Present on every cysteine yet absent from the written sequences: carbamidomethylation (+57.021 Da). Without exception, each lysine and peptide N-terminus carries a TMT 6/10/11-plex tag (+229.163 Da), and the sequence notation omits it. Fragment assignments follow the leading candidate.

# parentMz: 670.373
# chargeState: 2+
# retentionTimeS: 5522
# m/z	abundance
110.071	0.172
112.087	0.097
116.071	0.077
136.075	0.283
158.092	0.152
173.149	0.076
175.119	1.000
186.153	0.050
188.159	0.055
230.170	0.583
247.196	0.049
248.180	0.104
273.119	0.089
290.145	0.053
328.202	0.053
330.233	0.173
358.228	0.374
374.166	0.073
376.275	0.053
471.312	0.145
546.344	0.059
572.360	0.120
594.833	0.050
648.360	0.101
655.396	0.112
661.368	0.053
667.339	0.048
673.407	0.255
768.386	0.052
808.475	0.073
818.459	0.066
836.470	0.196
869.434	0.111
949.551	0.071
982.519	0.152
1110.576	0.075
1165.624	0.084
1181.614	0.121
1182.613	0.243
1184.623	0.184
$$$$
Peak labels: 175.119 [y1 +R]; 290.145 [y2 +D]; 667.339 [y5 +YLT]; 768.386 [y6 +T]; 869.434 [y7 +T]; 982.519 [y8 +L]; 358.228 [b1 +Q]; 471.312 [b2 +L]; 572.360 [b3 +T]; 673.407 [b4 +T]; 836.470 [b5 +Y]; 949.551 [b6 +L]; 1165.624 [b8 +TD]; 158.092 [y1-NH3]; 273.119 [y2-NH3]; 374.166 [y3-NH3]; 655.396 [b4-H2O]; 818.459 [b5-H2O]; 330.233 [a1]; 808.475 [a5]; 661.368 [prec-H2O^2+]; 112.087 [imm(R-NH3)]; 136.075 [imm(Y)]; 230.170 [whole tag]
Best candidate: QLTTYLTDR
Probability correct: 99%
Calculated monoisotopic mass: 1338.7346 Da; Intensity explained: 74%; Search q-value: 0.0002; Source protein: Utrophin (Utrn, E9Q6R7); Taxon: Mus musculus; Neutral mass: 1338.731 Da; Order not shown by the fragments: none

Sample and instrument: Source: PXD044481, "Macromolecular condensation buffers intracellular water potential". organism=Mus musculus. Conditions of this sample: material: primary lung fibroblasts; tmt channels: control, hypoosmotic, hyperosmotic, low temperature, high temperature (duplicates) mixed in one run. Digestion of the proteins employed trypsin. Which instrument and fragmentation? Q Exactive and HCD.